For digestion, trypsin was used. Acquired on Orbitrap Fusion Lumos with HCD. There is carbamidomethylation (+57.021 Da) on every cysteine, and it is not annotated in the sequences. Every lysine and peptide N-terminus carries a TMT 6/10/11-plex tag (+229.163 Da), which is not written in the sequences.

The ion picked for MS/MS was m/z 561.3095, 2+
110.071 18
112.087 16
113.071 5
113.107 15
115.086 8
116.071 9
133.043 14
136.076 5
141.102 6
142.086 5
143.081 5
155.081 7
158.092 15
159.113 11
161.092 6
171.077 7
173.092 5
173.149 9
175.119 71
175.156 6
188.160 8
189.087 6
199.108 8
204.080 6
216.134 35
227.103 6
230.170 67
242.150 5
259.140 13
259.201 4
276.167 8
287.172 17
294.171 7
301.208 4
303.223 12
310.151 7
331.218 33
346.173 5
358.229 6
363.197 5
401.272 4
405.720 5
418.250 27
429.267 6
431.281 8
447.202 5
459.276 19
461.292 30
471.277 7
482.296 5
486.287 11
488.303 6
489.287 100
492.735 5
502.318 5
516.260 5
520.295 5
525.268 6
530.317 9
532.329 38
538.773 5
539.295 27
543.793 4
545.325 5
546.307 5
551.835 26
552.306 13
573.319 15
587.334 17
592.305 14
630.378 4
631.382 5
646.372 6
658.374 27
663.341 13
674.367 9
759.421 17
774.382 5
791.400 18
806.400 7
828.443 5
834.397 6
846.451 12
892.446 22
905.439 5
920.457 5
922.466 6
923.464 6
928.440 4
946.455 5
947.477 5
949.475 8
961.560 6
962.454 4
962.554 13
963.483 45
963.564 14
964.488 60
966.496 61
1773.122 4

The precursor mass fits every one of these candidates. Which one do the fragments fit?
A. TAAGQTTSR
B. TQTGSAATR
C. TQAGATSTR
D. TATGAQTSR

Chosen: C (TQAGATSTR). How many b and y ions does each candidate match? 9 for A, 9 for B, 13 for C and 8 for D.

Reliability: confident
What each peak is:
y1: 175.119
cleaved tag: 230.170
b1: 331.218
b5: 658.374
b2: 459.276
y8: 791.400
b6: 759.421
b4: 587.334
imm(R-NH3): 112.087
y1-NH3: 158.092
y6: 592.305
p-H2O^2: 552.306
y7: 663.341
y2-NH3: 259.140
b7: 846.451
a1: 303.223
b3: 530.317
a2: 431.281
y2: 276.167
y3: 363.197
y3-NH3: 346.173
a3: 502.318
b7-H2O: 828.443
a5: 630.378